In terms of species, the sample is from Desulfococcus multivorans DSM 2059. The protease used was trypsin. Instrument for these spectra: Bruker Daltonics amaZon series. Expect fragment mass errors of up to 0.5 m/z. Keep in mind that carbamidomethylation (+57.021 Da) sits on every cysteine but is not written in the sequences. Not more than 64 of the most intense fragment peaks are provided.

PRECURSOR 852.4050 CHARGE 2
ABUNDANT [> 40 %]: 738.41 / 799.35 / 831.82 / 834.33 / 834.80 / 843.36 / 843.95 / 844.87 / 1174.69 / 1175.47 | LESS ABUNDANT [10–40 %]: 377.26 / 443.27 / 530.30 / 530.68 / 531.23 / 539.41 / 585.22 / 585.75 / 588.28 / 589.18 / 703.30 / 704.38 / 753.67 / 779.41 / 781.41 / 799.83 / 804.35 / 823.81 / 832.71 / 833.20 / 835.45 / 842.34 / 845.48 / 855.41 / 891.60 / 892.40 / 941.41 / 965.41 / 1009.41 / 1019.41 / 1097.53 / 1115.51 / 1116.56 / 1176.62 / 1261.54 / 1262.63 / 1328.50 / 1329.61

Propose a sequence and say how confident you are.
TPMISPWSTNPDTTR
Probability: 99%

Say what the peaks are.
377.26 -> y3, 703.30 -> y6, 804.35 -> y7, 891.60 -> y8, 539.41 -> y9²⁺, 1174.69 -> y10, 1261.54 -> y11, 753.67 -> y13²⁺, 443.27 -> b4, 530.30 -> b5, 1115.51 -> b10, 1097.53 -> b10-H2O, 843.36 -> precursor-H2O²⁺, 1262.63 -> y11 13C